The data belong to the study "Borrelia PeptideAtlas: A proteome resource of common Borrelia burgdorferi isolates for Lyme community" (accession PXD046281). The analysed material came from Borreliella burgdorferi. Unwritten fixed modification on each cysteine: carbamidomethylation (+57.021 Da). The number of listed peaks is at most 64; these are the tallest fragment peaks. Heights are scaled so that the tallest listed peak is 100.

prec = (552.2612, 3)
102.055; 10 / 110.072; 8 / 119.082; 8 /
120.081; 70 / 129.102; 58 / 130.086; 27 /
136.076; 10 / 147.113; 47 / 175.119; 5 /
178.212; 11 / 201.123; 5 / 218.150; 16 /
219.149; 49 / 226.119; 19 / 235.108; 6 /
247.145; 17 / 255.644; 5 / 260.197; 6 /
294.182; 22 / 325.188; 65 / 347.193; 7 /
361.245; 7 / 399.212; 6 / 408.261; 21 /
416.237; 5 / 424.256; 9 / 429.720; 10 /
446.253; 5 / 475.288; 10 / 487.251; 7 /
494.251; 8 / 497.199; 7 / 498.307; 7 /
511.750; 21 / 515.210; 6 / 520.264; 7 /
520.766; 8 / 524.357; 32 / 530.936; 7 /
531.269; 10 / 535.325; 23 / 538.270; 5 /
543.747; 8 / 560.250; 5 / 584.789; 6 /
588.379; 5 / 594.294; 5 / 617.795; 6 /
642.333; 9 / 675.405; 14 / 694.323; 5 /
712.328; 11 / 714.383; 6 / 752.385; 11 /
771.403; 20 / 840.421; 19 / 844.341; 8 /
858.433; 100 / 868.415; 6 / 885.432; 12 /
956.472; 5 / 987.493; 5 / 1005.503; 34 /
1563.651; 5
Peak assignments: no assignments
Putative peptide: no peptide assigned
Measured neutral mass: 1653.762 Da